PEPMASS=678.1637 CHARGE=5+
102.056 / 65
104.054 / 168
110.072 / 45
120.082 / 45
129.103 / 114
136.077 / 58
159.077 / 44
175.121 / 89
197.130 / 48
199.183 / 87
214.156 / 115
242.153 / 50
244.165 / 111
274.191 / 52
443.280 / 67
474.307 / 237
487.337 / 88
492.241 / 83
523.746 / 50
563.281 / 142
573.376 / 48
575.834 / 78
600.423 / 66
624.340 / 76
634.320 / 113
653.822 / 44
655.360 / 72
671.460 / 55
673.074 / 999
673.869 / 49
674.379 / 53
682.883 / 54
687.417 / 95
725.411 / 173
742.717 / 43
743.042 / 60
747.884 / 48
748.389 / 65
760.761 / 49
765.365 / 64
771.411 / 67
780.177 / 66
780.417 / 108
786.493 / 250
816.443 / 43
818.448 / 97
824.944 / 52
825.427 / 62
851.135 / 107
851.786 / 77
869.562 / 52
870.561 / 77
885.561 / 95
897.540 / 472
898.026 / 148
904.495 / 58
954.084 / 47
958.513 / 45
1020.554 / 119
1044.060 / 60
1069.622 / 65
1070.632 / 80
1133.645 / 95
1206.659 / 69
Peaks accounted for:
175.121,y1
274.191,y2
474.307,y4
573.376,y5
687.417,y6
523.746,b9(2+)
1020.554,b17(2+)
742.717,b19(3+)
780.417,b20(3+)
563.281,b10-H2O(2+)
199.183,a2
102.056,imm(E)
104.054,imm(M)
110.072,imm(H)
136.077,imm(Y)
Top hit: ILNMHGHENPYLLHKELGELMTENVTVVR, fairly high, 90%; IGKIVVAYDKTGKPITTHDLEVDGAMAAWMR, very low, 5%
Modified residues: none
Elemental formula: C149H240N42O44S2
Matched intensity: 22%
Backbone bonds with an ion: 9 of 28
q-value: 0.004
Stretches of unproven order: I1-N9, P10-L17, G18-E19, M21-E23, T26-V27
Likely co-fragmented peptide: QLSQLRPDVLVDAILAKR (3+), giving b2 242.153, y4 487.337, y5 600.423, y6 671.460, y7 786.493, y8 885.561

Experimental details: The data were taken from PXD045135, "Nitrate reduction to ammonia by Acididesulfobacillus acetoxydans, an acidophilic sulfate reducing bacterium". Organism of origin: Acididesulfobacillus acetoxydans. Experimental condition: strain: DSM 29876; material: cells; medium: anoxic basal medium with glycerol and yeast extract; time: mid-exponential phase; treatment: nitrate as electron acceptor (20 mM nitrate). Cleaved with trypsin. MS instrument: Orbitrap Exploris 480 | fragmentation: HCD.